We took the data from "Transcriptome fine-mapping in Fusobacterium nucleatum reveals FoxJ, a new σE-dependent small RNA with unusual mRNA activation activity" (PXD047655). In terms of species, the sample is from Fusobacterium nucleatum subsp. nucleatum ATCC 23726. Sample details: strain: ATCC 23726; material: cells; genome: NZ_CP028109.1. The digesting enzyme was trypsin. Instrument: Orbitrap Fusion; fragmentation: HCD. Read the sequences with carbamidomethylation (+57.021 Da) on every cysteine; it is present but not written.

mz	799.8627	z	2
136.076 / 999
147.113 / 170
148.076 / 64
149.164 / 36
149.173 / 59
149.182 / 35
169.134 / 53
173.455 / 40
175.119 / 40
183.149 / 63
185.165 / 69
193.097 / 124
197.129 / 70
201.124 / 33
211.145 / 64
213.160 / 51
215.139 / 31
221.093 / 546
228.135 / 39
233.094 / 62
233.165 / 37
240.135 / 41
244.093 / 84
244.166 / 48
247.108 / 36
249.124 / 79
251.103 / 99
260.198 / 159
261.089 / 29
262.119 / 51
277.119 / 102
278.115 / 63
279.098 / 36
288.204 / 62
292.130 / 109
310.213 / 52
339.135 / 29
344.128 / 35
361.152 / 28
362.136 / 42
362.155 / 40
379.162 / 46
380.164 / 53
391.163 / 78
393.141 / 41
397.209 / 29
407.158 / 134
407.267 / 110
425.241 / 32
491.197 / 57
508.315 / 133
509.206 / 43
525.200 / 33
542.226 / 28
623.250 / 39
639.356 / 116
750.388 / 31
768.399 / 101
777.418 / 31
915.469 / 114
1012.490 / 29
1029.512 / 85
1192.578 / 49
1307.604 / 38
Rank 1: YGADYNFEMTFLK
ID confidence: confident
Modified residues: none
Molecular formula: C75H103N15O22S
Mass error: -0.9 ppm
Intensity explained: 73%
From protein: 2-hydroxyacid dehydrogenase (FN0511, Q8RG11)
Protein's organism: Fusobacterium nucleatum
Order not fixed by the main ion series: Y1-G2
Ion assignments:
* 136.076 = Imm-Y
* 147.113 = y1
* 193.097 = a2
* 221.093 = b2
* 244.093 = internal GAD
* 249.124 = internal TF
* 251.103 = internal DY-28
* 260.198 = y2
* 261.089 = internal EM
* 262.119 = internal NF
* 277.119 = internal FE
* 278.115 = internal YN
* 279.098 = internal DY
* 292.130 = b3
* 362.155 = internal MTF-18
* 379.162 = a4
* 380.164 = internal MTF
* 391.163 = internal NFE
* 393.141 = internal DYN
* 407.158 = b4
* 407.267 = y3
* 508.315 = y4
* 509.206 = internal FEMT
* 639.356 = y5
* 750.388 = y6-18
* 768.399 = y6
* 915.469 = y7
* 1012.490 = y8-17
* 1029.512 = y8
* 1192.578 = y9
* 1307.604 = y10